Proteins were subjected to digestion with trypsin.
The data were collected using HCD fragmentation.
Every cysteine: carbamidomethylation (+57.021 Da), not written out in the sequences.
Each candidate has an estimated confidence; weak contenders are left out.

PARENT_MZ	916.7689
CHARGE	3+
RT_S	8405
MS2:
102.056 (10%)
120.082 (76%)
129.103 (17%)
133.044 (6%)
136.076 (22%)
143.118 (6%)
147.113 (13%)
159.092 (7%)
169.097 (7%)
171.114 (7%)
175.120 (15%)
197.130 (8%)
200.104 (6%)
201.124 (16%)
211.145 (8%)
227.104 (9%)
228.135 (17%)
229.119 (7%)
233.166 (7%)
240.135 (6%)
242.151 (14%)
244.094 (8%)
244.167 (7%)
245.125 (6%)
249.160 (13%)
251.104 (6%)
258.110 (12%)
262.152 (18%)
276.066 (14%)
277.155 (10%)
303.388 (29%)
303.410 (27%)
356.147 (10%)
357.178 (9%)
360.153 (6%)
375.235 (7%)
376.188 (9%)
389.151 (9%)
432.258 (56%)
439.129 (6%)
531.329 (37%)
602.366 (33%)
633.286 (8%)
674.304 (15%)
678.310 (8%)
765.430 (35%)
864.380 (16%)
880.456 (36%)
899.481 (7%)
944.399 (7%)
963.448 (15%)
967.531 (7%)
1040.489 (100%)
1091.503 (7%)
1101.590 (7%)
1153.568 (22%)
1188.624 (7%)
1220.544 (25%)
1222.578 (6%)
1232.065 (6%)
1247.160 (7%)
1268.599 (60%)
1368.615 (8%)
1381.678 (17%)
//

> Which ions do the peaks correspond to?
102.056 is Imm-E, 120.082 is Imm-F, 133.044 is Imm-C(cam), 136.076 is Imm-Y, 143.118 is internal-AV-CO, 171.114 is internal-AV, 175.120 is y1+, 201.124 is internal-LS, 228.135 is internal-VQ, 229.119 is internal-EV, 245.125 is y2-NH3+, 249.160 is a2+, 251.104 is internal-YS, 258.110 is internal-QE, 262.152 is y2+, 276.066 is internal-CD, 277.155 is b2+, 357.178 is internal-EVQ, 375.235 is y3+, 376.188 is internal-FID, 389.151 is internal-DIC, 432.258 is y4+, 439.129 is internal-CDY, 531.329 is y5+, 602.366 is y6+, 678.310 is b6+, 765.430 is y7+, 864.380 is b8+, 880.456 is y8+, 963.448 is b9+, 1040.489 is y9+, 1091.503 is b10+, 1153.568 is y10+, 1220.544 is b11+, 1268.599 is y11+, 1381.678 is y12+

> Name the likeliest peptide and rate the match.
IYSEGQGEVQEFIDICDYAVGLSR (confident)

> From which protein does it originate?
aldehyde dehydrogenase (NAD(+)) (Aldh7A1, Q8SXQ1), residues 137 to 160.

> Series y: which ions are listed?
y1, y2, y3, y4, y5, y6, y7, y8, y9, y10, y11 and y12.

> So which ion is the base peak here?
The peak at m/z 1040.489 is assigned to y9+, which represents the last 9 residues (CDYAVGLSR), charge 1+.

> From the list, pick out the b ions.
b2, b6, b8, b9, b10 and b11.